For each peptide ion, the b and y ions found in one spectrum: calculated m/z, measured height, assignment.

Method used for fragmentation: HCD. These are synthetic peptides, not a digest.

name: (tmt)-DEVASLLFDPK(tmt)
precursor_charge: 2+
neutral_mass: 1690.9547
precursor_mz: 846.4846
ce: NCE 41
masses: [345.20,376.28,473.33,474.24,573.31,588.36,644.35,731.38,735.42,844.46,957.55,1104.61,1219.64]
heights: [18,14,100,37,22,2,20,28,2,12,8,1,7]
ion: ["b1","y1","y2","b2","b3","y3","b4","b5","y4","b6","b7","b8","b9"]

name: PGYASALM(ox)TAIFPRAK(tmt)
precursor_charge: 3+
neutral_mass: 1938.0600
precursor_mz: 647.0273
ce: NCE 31
masses: [155.08,318.14,350.74,376.28,389.18,424.27,447.31,476.21,480.81,516.33,566.86,603.41,640.37]
heights: [100,60,6,29,15,9,9,4,5,23,28,2,13]
ion: ["b2","b3","y4++","y1","b4","y5++","y2","b5","y6++","y7++","y8++","y3","y9++"]

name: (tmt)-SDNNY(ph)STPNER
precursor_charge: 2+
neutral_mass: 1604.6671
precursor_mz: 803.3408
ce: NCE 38
masses: [175.12,304.16,317.20,432.23,515.26,546.27,616.30,660.32,703.34,903.34,946.37,990.38,1060.41,1091.42,1174.45,1289.48,1431.56]
heights: [89,16,25,100,62,18,17,30,20,24,9,12,13,23,32,9,25]
ion: ["y1","y2","b1","b2","y4","b3","y5","b4","y6","b5","y7","b6","y8","b7","y9","y10","b10"]

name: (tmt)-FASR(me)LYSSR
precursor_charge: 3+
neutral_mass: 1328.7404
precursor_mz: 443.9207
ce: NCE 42
masses: [175.12,262.15,349.18,353.22,377.24,409.76,441.74,448.28,477.26,491.29,512.25,534.81,535.31,625.33]
heights: [100,15,50,31,61,8,11,51,15,17,85,5,40,57]
ion: ["y1","y2","y3","b4++","b1","b5++","y7++","b2","y8++","b6++","y4","b7++","b3","y5"]

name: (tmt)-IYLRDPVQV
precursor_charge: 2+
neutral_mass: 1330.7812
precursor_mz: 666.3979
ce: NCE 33
masses: [118.09,246.14,343.25,388.26,442.27,445.77,494.29,506.32,543.83,557.29,607.86,619.40,713.39,775.50,826.48,890.53,1086.65]
heights: [1,17,100,6,14,96,2,8,21,2,67,8,4,3,6,15,9]
ion: ["y1","y2","b1","b4++","y4","b5++","b6++","b2","b7++","y5","b8++","b3","y6","b4","y7","b5","b7"]

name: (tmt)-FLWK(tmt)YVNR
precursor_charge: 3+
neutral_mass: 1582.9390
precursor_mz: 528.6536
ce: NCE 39
masses: [175.12,289.16,377.24,388.23,454.78,490.32,517.33,547.82,551.29,598.87,604.36,648.40,676.40,705.42,908.55,1094.63,1207.71]
heights: [64,7,29,5,6,25,100,18,12,60,32,26,7,46,2,2,2]
ion: ["y1","y2","b1","y3","y5++","b2","b4++","y6++","y4","b5++","y7++","b6++","b3","b7++","y5","y6","y7"]

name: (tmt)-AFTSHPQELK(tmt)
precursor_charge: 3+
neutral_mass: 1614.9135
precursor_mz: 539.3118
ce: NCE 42
masses: [245.18,301.21,376.28,387.21,422.26,435.74,448.28,489.36,499.77,549.32,564.29,618.40,636.36,746.46,773.41,843.51]
heights: [5,48,100,10,13,1,45,68,6,64,2,55,85,31,13,22]
ion: ["y2++","b1","y1","b5++","y5++","b6++","b2","y2","b7++","b3","b8++","y3","b4","y4","b5","y5"]

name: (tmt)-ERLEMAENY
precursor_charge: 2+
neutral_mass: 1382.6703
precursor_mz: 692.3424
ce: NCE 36
masses: [182.08,296.12,359.21,379.22,444.74,480.26,515.31,544.78,601.81,757.44,888.48,959.52,1025.47,1088.56,1202.60]
heights: [23,10,9,57,24,33,12,100,63,28,21,27,9,49,14]
ion: ["y1","y2","b1","b4++","b5++","b6++","b2","b7++","b8++","b4","b5","b6","y8","b7","b8"]

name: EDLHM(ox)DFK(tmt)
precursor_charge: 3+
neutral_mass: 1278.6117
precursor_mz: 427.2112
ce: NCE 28
masses: [262.18,376.28,461.74,518.28,523.34,575.79,638.37,785.41]
heights: [3,100,13,6,11,4,4,2]
ion: ["y2++","y1","y5++","y6++","y2","y7++","y3","y4"]